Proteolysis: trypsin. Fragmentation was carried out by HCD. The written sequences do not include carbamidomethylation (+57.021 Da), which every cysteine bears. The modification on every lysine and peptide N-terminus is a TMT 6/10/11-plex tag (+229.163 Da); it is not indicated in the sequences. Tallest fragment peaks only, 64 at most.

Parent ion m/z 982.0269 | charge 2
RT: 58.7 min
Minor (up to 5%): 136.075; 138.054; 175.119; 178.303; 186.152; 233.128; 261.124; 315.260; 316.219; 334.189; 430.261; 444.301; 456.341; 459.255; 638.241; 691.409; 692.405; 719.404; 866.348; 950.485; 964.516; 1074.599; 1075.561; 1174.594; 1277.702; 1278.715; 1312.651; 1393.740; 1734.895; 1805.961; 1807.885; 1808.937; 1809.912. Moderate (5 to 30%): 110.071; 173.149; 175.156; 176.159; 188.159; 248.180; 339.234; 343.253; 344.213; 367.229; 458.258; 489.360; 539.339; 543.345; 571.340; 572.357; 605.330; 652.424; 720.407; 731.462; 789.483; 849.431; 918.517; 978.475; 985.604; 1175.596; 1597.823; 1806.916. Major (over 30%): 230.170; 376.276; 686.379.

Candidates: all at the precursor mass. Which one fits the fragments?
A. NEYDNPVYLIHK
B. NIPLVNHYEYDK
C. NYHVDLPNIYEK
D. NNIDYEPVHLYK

Candidate D, NNIDYEPVHLYK.

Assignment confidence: 0.90
Assignments: imm(H) = 110.071, imm(Y) = 136.075, tag ion = 230.170, a1 = 316.219, internal PVH = 334.189, b1 = 344.213, y1 = 376.276, a2 = 430.261, b2 = 458.258, y2 = 539.339, a3 = 543.345, b3 = 571.340, y3 = 652.424, y4 = 789.483, b5 = 849.431, a6 = 950.485, b6 = 978.475, y6 = 985.604, b8 = 1174.594, b8 M+1 = 1175.596, y8 = 1277.702